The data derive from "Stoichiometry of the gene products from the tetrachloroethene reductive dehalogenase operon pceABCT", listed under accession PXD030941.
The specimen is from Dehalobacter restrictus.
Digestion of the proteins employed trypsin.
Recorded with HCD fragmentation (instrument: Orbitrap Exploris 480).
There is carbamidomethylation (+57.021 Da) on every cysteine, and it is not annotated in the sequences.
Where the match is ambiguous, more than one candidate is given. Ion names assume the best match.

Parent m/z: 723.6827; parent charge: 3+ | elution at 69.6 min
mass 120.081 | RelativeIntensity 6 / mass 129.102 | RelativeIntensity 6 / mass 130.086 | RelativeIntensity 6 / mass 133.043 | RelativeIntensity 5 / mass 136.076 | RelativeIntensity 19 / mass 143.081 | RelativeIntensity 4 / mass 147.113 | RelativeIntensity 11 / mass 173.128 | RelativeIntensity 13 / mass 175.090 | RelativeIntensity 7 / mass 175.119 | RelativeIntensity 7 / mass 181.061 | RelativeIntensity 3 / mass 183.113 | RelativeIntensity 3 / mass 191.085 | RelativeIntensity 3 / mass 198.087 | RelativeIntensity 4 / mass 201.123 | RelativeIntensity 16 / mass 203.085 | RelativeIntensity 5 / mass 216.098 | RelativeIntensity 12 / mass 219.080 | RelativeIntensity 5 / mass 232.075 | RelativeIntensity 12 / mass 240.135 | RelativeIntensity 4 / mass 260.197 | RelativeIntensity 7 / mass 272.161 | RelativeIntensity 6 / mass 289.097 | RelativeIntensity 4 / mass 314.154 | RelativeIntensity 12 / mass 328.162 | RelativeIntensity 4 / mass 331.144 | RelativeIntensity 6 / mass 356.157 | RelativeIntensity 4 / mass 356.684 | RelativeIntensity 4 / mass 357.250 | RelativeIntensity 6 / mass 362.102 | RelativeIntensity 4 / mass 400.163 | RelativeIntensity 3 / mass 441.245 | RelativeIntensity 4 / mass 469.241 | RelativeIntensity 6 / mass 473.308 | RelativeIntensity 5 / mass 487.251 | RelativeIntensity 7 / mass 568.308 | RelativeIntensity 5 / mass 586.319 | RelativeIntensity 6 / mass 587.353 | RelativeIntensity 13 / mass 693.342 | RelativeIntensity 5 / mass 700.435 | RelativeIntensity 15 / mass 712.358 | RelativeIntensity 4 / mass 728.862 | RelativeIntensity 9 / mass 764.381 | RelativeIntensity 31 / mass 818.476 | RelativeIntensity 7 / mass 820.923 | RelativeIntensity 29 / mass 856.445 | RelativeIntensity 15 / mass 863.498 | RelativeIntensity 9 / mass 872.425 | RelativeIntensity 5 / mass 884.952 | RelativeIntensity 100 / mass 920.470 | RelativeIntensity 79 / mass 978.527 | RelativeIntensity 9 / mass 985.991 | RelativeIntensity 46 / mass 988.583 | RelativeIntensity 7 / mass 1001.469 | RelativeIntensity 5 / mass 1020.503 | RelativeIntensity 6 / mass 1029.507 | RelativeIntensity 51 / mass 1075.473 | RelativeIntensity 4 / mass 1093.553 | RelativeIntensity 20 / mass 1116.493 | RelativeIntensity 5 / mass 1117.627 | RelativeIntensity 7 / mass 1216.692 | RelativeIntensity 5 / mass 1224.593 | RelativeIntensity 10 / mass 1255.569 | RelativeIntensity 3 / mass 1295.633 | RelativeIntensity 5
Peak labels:
| m/z | ion |
|---|---|
| 129.102 | y1-H2O |
| 130.086 | y1-NH3 |
| 133.043 | imm. C(cam) |
| 136.076 | imm. Y |
| 147.113 | y1 |
| 198.087 | b2-H2O |
| 216.098 | b2 |
| 260.197 | y2 |
| 272.161 | internal-TGL |
| 289.097 | internal-GCA |
| 328.162 | internal-NNV |
| 356.157 | b4-H2O |
| 362.102 | internal-MDD |
| 441.245 | internal-LNNV |
| 469.241 | b5-H2O |
| 473.308 | y4 |
| 487.251 | b5 |
| 568.308 | b6-H2O |
| 586.319 | b6 |
| 587.353 | y5 |
| 700.435 | y6 |
| 863.498 | y7 |
| 978.527 | y8 |
| 1093.553 | y9 |
| 1224.593 | y10 |
| 1295.633 | y11 |
Top candidate: SQTGLVGCAAMDDYLNNVIK, secure, 99%
PTMs: only the fixed ones | Formula: C91H149N25O32S2 | Calculated mass: 2168.0242 Da | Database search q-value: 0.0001 | Observed mass: 2168.026 Da
Looks chimeric with: ACVEGIFSNLPLK, 2+, precursor 724.38. Ions: b2 232.075, b3 331.144, y3 357.250, y7 818.476, y9 988.583, y10 1117.627, y11 1216.692